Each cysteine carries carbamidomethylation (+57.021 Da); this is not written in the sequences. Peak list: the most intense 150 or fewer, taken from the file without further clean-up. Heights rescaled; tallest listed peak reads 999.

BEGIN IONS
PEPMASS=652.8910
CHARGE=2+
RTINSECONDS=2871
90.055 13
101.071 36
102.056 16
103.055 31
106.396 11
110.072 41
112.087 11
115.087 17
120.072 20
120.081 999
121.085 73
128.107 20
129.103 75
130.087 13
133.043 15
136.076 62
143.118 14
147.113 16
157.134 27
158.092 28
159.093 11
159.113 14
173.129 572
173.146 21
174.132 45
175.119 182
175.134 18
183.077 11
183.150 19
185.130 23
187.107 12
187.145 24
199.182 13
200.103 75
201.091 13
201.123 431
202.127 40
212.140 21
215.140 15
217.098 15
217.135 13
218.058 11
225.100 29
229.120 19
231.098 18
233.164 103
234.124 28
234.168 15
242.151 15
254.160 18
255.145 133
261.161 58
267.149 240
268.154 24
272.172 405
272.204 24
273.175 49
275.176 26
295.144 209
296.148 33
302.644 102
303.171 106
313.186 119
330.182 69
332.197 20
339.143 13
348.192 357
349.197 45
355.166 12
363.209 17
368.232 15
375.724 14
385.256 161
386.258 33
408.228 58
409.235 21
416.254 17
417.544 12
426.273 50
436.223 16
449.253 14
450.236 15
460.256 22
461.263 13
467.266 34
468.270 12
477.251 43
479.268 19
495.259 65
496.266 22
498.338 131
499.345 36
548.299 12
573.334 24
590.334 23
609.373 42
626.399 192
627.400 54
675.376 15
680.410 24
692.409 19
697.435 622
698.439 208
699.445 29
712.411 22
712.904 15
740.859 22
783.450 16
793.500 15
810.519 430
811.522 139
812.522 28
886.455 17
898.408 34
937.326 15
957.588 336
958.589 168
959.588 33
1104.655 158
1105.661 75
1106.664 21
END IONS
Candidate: SLFFIAQIIPR (confident, 99%)
PTMs: none
Molecular formula: C64H101N15O14
Monoisotopic mass: 1303.7652 Da
Bonds covered: 10 of 10
Taxon: Echinococcus multilocularis
Stretches of unproven order: none
Marked peaks: 175.119 -> y1, 272.172 -> y2, 385.256 -> y3, 498.338 -> y4, 626.399 -> y5, 697.435 -> y6, 810.519 -> y7, 957.588 -> y8, 1104.655 -> y9, 609.373 -> y10^2, 201.123 -> b2, 348.192 -> b3, 495.259 -> b4, 158.092 -> y1-NH3, 254.160 -> y2-H2O, 255.145 -> y2-NH3, 368.232 -> y3-NH3, 680.410 -> y6-NH3, 793.500 -> y7-NH3, 330.182 -> b3-H2O, 477.251 -> b4-H2O, 590.334 -> b5-H2O, 173.129 -> a2, 467.266 -> a4, 157.134 -> internal IA-CO, 185.130 -> internal IA, 200.103 -> internal AQ, 233.164 -> internal LF-CO, 242.151 -> internal QI, 261.161 -> internal LF, 267.149 -> internal FF-CO, 295.144 -> internal FF, 313.186 -> internal IAQ, 332.197 -> internal FIA, 408.228 -> internal LFF, 426.273 -> internal IAQI, 460.256 -> internal FIAQ, 479.268 -> internal FFIA, 101.071 -> imm Q, 112.087 -> imm R-NH3, 120.081 -> imm F, 121.085 -> imm F+i, 174.132 -> a2+i, 202.127 -> b2+i, 234.168 -> internal LF-CO+i, 268.154 -> internal FF-CO+i, 273.175 -> y2+i, 296.148 -> internal FF+i, 349.197 -> b3+i, 386.258 -> y3+i, 409.235 -> internal LFF+i, 461.263 -> internal FIAQ+i, 468.270 -> a4+i, 496.266 -> b4+i, 499.345 -> y4+i, 627.400 -> y5+i, 698.439 -> y6+i, 699.445 -> y6+2i, 811.522 -> y7+i, 812.522 -> y7+2i, 958.589 -> y8+i, 959.588 -> y8+2i, 1105.661 -> y9+i, 1106.664 -> y9+2i

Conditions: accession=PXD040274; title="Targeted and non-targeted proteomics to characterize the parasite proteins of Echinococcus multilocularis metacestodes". In terms of species, the sample is from Echinococcus multilocularis. Protease: trypsin. These are HCD spectra.